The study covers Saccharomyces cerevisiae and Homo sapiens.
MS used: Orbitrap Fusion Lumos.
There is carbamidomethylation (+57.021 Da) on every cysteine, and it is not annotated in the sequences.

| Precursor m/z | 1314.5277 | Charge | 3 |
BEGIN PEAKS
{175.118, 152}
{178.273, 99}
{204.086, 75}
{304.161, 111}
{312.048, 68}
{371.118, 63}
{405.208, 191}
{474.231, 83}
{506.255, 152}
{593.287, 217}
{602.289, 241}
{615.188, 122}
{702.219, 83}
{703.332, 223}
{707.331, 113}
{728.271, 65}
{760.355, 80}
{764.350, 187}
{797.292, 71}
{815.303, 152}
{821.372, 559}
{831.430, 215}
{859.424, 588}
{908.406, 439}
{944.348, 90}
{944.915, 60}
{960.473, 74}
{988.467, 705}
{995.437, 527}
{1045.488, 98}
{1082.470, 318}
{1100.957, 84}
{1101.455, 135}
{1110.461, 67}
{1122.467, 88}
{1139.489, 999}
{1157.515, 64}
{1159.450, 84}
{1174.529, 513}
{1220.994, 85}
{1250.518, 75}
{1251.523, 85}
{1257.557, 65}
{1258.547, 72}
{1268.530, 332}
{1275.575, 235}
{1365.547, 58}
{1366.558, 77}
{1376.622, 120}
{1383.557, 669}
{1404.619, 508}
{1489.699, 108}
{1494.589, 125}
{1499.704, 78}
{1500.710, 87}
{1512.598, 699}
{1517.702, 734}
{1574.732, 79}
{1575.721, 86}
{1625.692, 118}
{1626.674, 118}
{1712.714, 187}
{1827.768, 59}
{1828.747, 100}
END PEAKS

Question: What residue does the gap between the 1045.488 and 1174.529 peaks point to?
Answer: The interval measures 129.041 and matches glutamate (E), residue mass 129.043.

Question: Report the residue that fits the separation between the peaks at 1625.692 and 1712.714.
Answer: The observed gap, 87.022, agrees with the residue mass of serine (S), 87.032.

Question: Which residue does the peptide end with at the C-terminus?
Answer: R, arginine.

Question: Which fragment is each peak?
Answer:
| m/z | ion |
|---|---|
| 175.118 | y1 |
| 304.161 | y2 |
| 405.208 | y3 |
| 474.231 | b4 |
| 506.255 | y4 |
| 593.287 | y5 |
| 602.289 | b5 |
| 703.332 | b6 |
| 707.331 | y6 |
| 760.355 | b7 |
| 764.350 | y7 |
| 821.372 | y8 |
| 831.430 | a8 |
| 859.424 | b8 |
| 908.406 | y9 |
| 960.473 | a9 |
| 988.467 | b9 |
| 995.437 | y10 |
| 1045.488 | b10 |
| 1082.470 | y11 |
| 1122.467 | y12-NH3 |
| 1139.489 | y12 |
| 1174.529 | b11 |
| 1250.518 | y13-H2O |
| 1251.523 | y13-H2O M+1 |
| 1257.557 | b12-H2O |
| 1258.547 | b12-NH3 |
| 1268.530 | y13 |
| 1275.575 | b12 |
| 1365.547 | y14-H2O |
| 1366.558 | y14-H2O M+1 |
| 1376.622 | a13 |
| 1383.557 | y14 |
| 1404.619 | b13 |
| 1489.699 | a14 |
| 1494.589 | y15-H2O |
| 1499.704 | b14-H2O |
| 1500.710 | b14-H2O M+1 |
| 1512.598 | y15 |
| 1517.702 | b14 |
| 1574.732 | b15 |
| 1575.721 | b15 M+1 |
| 1625.692 | y16 |
| 1626.674 | y16 M+1 |
| 1712.714 | y17 |

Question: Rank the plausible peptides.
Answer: TRDTQTGVEGETEIGS(ph)DEEDSIEDEGSSSGGNSTTER
Reliability: 90%
Other candidates: TRDTQTGVEGETEIGSDEEDS(ph)IEDEGSSSGGNSTTER 10%

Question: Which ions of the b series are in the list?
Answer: b4, b5, b6, b7, b8, b9, b10, b11, b12, b13, b14 and b15.

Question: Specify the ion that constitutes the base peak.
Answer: m/z 1139.489 is y12: the last 12 residues (GSSSGGNSTTER), charge 1+.